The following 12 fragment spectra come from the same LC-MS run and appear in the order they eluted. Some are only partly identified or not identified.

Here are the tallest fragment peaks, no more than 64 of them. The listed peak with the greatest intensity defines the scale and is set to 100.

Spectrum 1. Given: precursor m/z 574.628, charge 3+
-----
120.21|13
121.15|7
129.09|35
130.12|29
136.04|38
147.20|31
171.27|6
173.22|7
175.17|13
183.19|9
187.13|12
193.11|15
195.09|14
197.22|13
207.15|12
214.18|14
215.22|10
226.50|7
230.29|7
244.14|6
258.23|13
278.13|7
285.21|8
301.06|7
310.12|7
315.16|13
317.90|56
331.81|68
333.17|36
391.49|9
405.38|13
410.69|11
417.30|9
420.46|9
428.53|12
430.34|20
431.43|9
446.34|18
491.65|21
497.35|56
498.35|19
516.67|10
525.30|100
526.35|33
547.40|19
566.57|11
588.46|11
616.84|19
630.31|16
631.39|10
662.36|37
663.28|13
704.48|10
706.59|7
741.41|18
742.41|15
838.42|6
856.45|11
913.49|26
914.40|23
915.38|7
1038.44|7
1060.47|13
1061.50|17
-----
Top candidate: GRTPIHFGN(deam)GHTIGEK (98%)
Mods: deamidation on N9
Formula: C75H116N24O23
Intensity explained: 54%
Neutral mass: 1720.862 Da
Order not shown by the fragments: G1-R2, P4-I5, G14-E15
Interpreted peaks: 120.21 [imm. F] | 129.09 [y1-H2O] | 147.20 [y1] | 197.22 [b2-NH3] | 214.18 [b2] | 258.23 [y2-H2O] | 315.16 [b3] | 331.81 [b6++] | 333.17 [y3] | 405.38 [b7++] | 446.34 [y4] | 497.35 [a5] | 525.30 [b5] | 526.35 [b5 isotope] | 547.40 [y5] | 588.46 [b11++] | 662.36 [b6] | 663.28 [b6 isotope] | 704.48 [y13++] | 741.41 [y7] | 838.42 [y8-H2O] | 856.45 [y8] | 913.49 [y9] | 1038.44 [b10] | 1060.47 [y10]

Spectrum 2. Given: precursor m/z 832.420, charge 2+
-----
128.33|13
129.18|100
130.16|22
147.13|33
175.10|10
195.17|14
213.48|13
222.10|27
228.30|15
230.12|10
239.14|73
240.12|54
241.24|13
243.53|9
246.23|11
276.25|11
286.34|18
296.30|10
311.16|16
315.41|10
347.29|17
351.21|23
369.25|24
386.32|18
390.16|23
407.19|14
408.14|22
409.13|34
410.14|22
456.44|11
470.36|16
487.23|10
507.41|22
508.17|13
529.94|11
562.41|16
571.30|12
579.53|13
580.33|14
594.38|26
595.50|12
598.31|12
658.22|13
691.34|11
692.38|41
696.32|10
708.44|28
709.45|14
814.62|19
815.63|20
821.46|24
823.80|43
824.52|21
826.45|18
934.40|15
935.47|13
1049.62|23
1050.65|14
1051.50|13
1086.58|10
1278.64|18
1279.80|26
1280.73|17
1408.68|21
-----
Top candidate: NKE(me)TQDLLNSC(cam)TVK (65%); or NK(me)ETQDLLNSC(cam)TVK (25%)
Protein match: Chemotaxis protein MotB (motB, A0A1G5FXW6)
Position in protein: 30-43
Neutral mass: 1662.825 Da
Interpreted peaks for the first candidate: 129.18 [y1-H2O] | 147.13 [y1] | 228.30 [y2-H2O] | 246.23 [y2] | 347.29 [y3] | 369.25 [b3-NH3] | 386.32 [b3] | 470.36 [b4-NH3] | 487.23 [b4] | 507.41 [y4] | 579.53 [b10++] | 594.38 [y5] | 595.50 [y5 isotope] | 598.31 [b5-NH3] | 691.34 [y6-NH3] | 708.44 [y6] | 709.45 [y6 isotope] | 821.46 [y7] | 823.80 [precursor-H2O++] | 826.45 [b7-NH3] | 1049.62 [y9] | 1050.65 [y9 isotope] | 1278.64 [y11]

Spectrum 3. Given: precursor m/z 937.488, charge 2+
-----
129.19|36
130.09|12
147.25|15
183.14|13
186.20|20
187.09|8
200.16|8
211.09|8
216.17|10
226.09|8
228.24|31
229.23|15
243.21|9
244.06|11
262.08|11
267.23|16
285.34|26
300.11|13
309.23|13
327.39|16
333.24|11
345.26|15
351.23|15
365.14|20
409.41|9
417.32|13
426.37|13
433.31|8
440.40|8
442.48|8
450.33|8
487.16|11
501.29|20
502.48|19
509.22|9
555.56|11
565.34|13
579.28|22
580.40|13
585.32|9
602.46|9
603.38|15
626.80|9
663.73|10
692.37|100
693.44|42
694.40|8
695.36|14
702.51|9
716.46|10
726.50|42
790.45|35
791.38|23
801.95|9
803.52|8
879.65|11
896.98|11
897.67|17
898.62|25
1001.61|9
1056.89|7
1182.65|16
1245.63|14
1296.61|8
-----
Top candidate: unidentified
Neutral mass: 1872.961 Da

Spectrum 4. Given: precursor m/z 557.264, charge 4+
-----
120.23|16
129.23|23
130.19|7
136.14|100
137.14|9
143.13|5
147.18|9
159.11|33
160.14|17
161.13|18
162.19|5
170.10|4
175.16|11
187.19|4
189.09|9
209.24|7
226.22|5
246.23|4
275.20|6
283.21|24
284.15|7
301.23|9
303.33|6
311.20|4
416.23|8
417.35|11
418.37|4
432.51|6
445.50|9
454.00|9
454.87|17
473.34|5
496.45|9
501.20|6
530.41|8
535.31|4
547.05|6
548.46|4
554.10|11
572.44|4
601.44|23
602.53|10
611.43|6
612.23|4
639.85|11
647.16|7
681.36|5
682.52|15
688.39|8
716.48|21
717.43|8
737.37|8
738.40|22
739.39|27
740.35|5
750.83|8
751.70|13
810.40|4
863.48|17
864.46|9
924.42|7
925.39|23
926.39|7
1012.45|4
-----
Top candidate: YFDYHHAAN(deam)DKFDAINKR (90%)
Mods: deamidation on N9
Formula: C101H140N28O30
Intensity explained: 45%
Protein match: Carboxypeptidase Q (NU08_3908, A0A444VUU4)
Position in protein: 419-436
Neutral mass: 2225.027 Da
Order not shown by the fragments: D3-A8, K11-F12
Interpreted peaks: 120.23 [imm. F] | 136.14 [imm. Y] | 175.16 [y1] | 209.24 [y3++] | 283.21 [a2] | 301.23 [y5++] | 303.33 [y2] | 311.20 [b2] | 417.35 [y3] | 418.37 [y3 isotope] | 496.45 [y8++] | 530.41 [y4] | 554.10 [y9++] | 601.44 [y5] | 602.53 [y5 isotope] | 611.43 [y10++] | 682.52 [y12++ or b11++] | 688.39 [y17+++] | 716.48 [y6] | 717.43 [y6 isotope] | 863.48 [y7 or b6]

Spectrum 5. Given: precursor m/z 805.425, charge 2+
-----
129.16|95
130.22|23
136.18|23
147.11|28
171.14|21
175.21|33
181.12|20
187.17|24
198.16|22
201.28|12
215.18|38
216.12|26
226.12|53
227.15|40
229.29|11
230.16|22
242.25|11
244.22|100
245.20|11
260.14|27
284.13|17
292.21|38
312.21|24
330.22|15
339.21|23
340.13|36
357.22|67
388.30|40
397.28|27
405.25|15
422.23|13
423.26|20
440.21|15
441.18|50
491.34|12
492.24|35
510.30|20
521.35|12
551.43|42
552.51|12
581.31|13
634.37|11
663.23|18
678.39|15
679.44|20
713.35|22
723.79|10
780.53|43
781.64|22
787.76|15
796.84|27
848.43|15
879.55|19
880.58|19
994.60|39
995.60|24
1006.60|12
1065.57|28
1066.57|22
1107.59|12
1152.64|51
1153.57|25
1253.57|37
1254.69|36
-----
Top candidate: no peptide assigned
Neutral mass: 1608.835 Da

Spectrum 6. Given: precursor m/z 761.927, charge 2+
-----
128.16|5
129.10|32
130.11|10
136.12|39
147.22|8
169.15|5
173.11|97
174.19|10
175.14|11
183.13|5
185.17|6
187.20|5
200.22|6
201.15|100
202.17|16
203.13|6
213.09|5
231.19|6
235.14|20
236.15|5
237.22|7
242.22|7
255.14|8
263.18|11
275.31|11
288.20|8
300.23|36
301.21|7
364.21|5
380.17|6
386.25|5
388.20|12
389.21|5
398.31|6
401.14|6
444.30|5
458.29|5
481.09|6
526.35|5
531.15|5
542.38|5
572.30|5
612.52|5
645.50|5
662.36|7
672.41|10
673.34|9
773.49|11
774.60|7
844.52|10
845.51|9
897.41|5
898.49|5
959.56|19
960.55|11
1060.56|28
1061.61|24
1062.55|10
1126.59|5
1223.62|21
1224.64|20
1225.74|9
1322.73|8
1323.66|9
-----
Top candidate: unassigned
Neutral mass: 1521.839 Da

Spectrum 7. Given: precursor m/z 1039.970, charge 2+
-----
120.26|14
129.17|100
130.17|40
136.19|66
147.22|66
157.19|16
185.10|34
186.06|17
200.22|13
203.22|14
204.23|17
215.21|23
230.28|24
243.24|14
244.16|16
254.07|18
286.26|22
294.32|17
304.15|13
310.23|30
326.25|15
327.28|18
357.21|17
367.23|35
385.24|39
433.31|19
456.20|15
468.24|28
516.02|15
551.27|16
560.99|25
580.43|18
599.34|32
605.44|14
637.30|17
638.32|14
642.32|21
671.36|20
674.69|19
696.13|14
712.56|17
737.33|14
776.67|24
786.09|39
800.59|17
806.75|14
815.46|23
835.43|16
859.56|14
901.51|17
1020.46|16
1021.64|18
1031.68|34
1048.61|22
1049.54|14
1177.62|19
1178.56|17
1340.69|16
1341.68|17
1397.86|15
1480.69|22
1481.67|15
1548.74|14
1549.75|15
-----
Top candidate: no reliable match
Neutral mass: 2077.925 Da

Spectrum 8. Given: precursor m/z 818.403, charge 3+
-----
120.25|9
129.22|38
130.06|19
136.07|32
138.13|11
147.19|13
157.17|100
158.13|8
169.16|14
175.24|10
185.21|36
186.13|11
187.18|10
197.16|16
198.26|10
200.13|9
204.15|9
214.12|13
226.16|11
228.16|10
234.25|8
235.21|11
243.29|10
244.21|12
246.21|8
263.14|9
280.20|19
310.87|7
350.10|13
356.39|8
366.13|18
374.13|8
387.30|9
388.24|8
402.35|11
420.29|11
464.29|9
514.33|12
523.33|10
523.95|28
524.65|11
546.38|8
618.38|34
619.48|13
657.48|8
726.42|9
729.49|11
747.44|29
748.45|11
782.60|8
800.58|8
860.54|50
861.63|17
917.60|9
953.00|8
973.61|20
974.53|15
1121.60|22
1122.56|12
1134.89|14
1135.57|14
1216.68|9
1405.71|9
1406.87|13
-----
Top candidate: AISDYMKDNAQNQ(deam)LLESERVK (50%); or AISDYMKDNAQN(deam)QLLESERVK (35%); or AISDYMKDNAQ(deam)NQLLESERVK (5%)
Protein match: Gliding motility protein GldO (BB050_00766, A0A1G5KDD9)
Position in protein: 296-316
Neutral mass: 2452.187 Da
Interpreted peaks for the first candidate: 129.22 [y1-H2O] | 136.07 [imm. Y] | 147.19 [y1] | 157.17 [a2] | 185.21 [b2] | 244.21 [a3] | 246.21 [y2] | 387.30 [b4] | 402.35 [y3] | 514.33 [y4-NH3] | 546.38 [b10-H2O++] | 618.38 [y5] | 729.49 [y6-H2O] | 747.44 [y6] | 748.45 [y6 isotope] | 860.54 [y7] | 861.63 [y7 isotope] | 973.61 [y8] | 974.53 [y8 isotope] | 1216.68 [y10]

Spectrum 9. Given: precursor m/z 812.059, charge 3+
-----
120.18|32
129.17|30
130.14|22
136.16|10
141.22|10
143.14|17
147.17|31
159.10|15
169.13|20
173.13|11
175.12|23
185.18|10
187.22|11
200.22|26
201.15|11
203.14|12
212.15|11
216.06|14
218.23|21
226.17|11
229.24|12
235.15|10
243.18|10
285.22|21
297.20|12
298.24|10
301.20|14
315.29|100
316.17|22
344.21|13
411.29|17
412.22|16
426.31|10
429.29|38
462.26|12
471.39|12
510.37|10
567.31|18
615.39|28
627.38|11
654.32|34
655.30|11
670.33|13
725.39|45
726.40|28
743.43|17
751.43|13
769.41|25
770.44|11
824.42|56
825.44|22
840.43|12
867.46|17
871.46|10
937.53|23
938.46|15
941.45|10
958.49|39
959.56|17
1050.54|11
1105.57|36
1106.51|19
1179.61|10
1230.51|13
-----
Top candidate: AAGLADQ(deam)GVATSADVFSQQWNPAK with an M+1 precursor (55%); or AAGLADQGVATSADVFSQQWNPAK with an M+2 precursor (30%)
Neutral mass: 2433.155 Da (M+1 peak)
Interpreted peaks for the first candidate: 120.18 [imm. F] | 129.17 [y1-H2O] | 143.14 [b2] | 147.17 [y1] | 159.10 [imm. W] | 200.22 [b3 or y2-H2O] | 218.23 [y2] | 285.22 [a4] | 315.29 [y3] | 411.29 [y4-H2O] | 429.29 [y4] | 615.39 [y5] | 725.39 [y6-H2O] | 743.43 [y6] | 871.46 [y7] | 958.49 [y8] | 959.56 [y8 isotope] | 1105.57 [y9] | 1106.51 [y9 isotope]

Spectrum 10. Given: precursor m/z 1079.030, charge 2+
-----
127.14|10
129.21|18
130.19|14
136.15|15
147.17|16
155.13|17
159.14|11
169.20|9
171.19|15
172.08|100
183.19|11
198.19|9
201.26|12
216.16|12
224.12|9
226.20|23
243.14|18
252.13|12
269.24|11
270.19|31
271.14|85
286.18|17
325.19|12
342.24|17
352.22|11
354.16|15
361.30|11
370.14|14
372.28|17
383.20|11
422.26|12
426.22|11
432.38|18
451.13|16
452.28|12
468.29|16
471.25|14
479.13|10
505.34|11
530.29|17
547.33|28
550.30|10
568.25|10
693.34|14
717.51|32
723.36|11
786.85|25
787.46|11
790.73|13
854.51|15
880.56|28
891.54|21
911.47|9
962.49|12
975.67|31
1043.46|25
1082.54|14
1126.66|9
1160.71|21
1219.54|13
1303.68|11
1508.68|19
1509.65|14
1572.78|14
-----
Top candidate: no confident match
Neutral mass: 2156.045 Da

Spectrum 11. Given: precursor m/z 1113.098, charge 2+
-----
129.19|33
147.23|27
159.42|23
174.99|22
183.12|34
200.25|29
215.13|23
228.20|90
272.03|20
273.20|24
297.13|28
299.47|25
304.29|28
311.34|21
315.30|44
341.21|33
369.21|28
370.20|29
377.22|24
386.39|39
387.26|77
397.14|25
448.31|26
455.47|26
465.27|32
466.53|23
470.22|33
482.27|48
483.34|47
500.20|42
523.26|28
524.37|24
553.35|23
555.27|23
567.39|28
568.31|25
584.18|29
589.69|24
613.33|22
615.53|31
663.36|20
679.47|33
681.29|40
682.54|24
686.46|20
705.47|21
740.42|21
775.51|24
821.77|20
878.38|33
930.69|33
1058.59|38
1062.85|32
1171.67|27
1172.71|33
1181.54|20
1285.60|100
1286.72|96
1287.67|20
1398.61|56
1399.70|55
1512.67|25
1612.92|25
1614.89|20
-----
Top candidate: unidentified
Neutral mass: 2224.181 Da

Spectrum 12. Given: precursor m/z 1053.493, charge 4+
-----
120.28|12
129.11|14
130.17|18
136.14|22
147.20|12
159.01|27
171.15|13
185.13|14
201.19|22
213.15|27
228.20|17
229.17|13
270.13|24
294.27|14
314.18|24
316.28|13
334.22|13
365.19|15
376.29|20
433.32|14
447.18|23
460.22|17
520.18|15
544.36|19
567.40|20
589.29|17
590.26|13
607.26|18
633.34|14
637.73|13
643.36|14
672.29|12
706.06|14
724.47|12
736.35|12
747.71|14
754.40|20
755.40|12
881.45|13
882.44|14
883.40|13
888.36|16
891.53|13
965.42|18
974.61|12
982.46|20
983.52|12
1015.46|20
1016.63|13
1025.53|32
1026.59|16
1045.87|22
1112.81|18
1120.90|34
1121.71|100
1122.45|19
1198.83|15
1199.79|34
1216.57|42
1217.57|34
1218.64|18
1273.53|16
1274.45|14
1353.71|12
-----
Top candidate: FGSWEFGAM(ox)QDISDIIGVPDTFTVN(deam)IHPHTWQSDAFK (85%)
Mods: oxidation on M9 and deamidation on N25
Formula: C193H272N46O59S
Intensity explained: 44%
Neutral mass: 4209.943 Da
Order not shown by the fragments: F1-E5, G7-A8, M9-I16, G17-V18, P19-D20, T21-F22, T23-I26, P28-H29, W31-Q32, S33-D34
Interpreted peaks: 129.11 [y1-H2O] | 147.20 [y1] | 159.01 [imm. W] | 294.27 [y2] | 365.19 [y3] | 460.22 [b4-H2O] | 567.40 [y5] | 589.29 [b5-H2O] | 607.26 [b5] | 736.35 [b6-H2O] | 754.40 [b6] | 755.40 [b6 isotope] | 881.45 [y7] | 882.44 [b8] | 891.53 [y15++] | 965.42 [y8-NH3] | 982.46 [y8] | 983.52 [y8 isotope] | 1015.46 [y17++] | 1121.71 [y19++] | 1199.79 [y21++] | 1216.57 [y10] | 1217.57 [y10 isotope] | 1353.71 [y11]

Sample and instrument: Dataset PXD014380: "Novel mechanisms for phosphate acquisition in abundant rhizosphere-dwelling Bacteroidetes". The sample derives from Flavobacterium sp. 316. The study asks how rhizosphere Flavobacterium acquire phosphorus. The model strain Flavobacterium johnsoniae DSM2064 was grown in triplicate cultures in minimal medium with replete or deplete phosphate, and proteins were analysed by label-free shotgun proteomics. Recorded for this sample: strain: DSM2064 (UW101); treatment: phosphate deplete; dose: 50 µM KH2PO4; medium: Minimal A medium with glucose. The protein sample was treated with trypsin for digestion. The experiment used Orbitrap Fusion ETD as its mass spectrometer. Expect fragment mass errors of up to 0.5 m/z.